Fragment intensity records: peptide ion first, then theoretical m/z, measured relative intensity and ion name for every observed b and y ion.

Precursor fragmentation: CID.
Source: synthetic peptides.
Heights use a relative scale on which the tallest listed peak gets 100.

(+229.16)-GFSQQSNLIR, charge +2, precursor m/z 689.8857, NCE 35
287.1917,19.6 <b1>
288.2030,5.4 <y2>
401.2871,7.1 <y3>
429.7432,1.8 <y7^2>
434.2601,41.1 <b2>
473.2592,1.8 <y8^2>
515.3300,12.5 <y4>
521.2921,39.3 <b3>
546.7935,73.2 <y9^2>
602.3621,28.6 <y5>
649.3507,60.7 <b4>
730.4206,23.2 <y6>
777.4092,58.9 <b5>
858.4792,32.2 <y7>
864.4413,32.2 <b6>
945.5112,67.9 <y8>
978.4843,87.5 <b7>
1091.5682,100.0 <b8>
1092.5796,42.8 <y9>
1204.6523,85.7 <b9>

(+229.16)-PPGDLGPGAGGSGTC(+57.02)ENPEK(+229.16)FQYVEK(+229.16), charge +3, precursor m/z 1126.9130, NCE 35
376.2757,13.0 <y1>
481.2972,3.0 <b3>
505.3183,11.0 <y2>
596.3242,67.0 <b4>
604.3867,9.0 <y3>
700.4211,22.0 <y7^2>
709.4082,12.0 <b5>
764.9424,2.0 <y8^2>
766.4297,16.0 <b6>
767.4501,18.0 <y4>
813.4688,36.0 <y9^2>
863.4824,2.0 <b7>
870.4902,29.0 <y10^2>
895.5087,10.0 <y5>
920.5039,8.0 <b8>
935.0115,4.0 <y11^2>
991.5410,14.0 <b9>
1015.0269,8.0 <y12^2>
1042.5770,22.0 <y6>
1048.5625,9.0 <b10>
1065.5507,7.0 <y13^2>
1094.0614,100.0 <y14^2>
1105.5840,77.0 <b11>
1137.5775,4.0 <y15^2>
1166.0883,13.0 <y16^2>
1169.0809,25.0 <b20^2>
1192.6160,6.0 <b12>
1194.5989,11.0 <y17^2>
1230.1174,10.0 <y18^2>
1242.6151,20.0 <b21^2>
1249.6375,4.0 <b13>
1258.6282,7.0 <y19^2>
1306.6444,45.0 <b22^2>
1335.6653,19.0 <y21^2>
1350.6851,4.0 <b14>
1388.1760,11.0 <b23^2>
1392.2074,66.0 <y22^2>
1399.8350,11.0 <y7>
1437.7103,27.0 <b24^2>
1449.7208,7.0 <y23^2>
1478.2316,4.0 <y24^2>
1502.2316,39.0 <b25^2>
1510.7157,11.0 <b15>
1526.7579,31.0 <y25^2>
1528.8776,3.0 <y8>
1625.9303,19.0 <y9>
1639.7583,17.0 <b16>
1739.9733,6.0 <y10>
1753.8013,18.0 <b17>
1850.8540,1.0 <b18>
1869.0159,1.0 <y11>
1979.8966,7.0 <b19>

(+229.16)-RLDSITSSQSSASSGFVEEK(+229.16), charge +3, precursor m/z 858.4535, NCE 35
307.6948,17.0 <b3^2>
351.2108,4.0 <b4^2>
367.2183,2.0 <y4^2>
376.2757,35.0 <y1>
386.2713,4.0 <b1>
407.7528,3.0 <b5^2>
440.7525,2.0 <y5^2>
458.2767,4.0 <b6^2>
499.3554,3.0 <b2>
501.7927,6.0 <b7^2>
505.3183,41.0 <y2>
512.7792,1.0 <y7^2>
545.3087,9.0 <b8^2>
556.2953,2.0 <y8^2>
591.8138,3.0 <y9^2>
609.3380,30.0 <b9^2>
614.3823,30.0 <b3>
634.3609,83.0 <y3>
635.3298,26.0 <y10^2>
652.8540,29.0 <b10^2>
678.8459,17.0 <y11^2>
696.3701,39.0 <b11^2>
701.4144,7.0 <b4>
731.8886,66.0 <b12^2>
733.4293,96.0 <y4>
775.4046,63.0 <b13^2>
786.3912,10.0 <y13^2>
814.4984,18.0 <b5>
818.9206,28.0 <b14^2>
829.9072,17.0 <y14^2>
847.4313,27.0 <b15^2>
880.4977,29.0 <y5>
915.5461,17.0 <b6>
920.9656,100.0 <b16^2>
936.9730,3.0 <y16^2>
937.5192,62.0 <y6>
970.4998,75.0 <b17^2>
980.4891,4.0 <y17^2>
1002.5781,9.0 <b7>
1024.5513,45.0 <y7>
1035.0211,51.0 <b18^2>
1038.0026,1.0 <y18^2>
1089.6101,6.0 <b8>
1094.5446,5.0 <y19^2>
1099.5424,32.0 <b19^2>
1111.5833,54.0 <y8>
1182.6204,18.0 <y9>
1217.6687,11.0 <b9>
1269.6525,12.0 <y10>
1304.7008,4.0 <b10>
1356.6844,11.0 <y11>
1391.7328,3.0 <b11>
1462.7699,6.0 <b12>
1549.8019,3.0 <b13>
1636.8340,1.0 <b14>
1658.8071,2.0 <y14>
1693.8555,2.0 <b15>
1959.9708,3.0 <y17>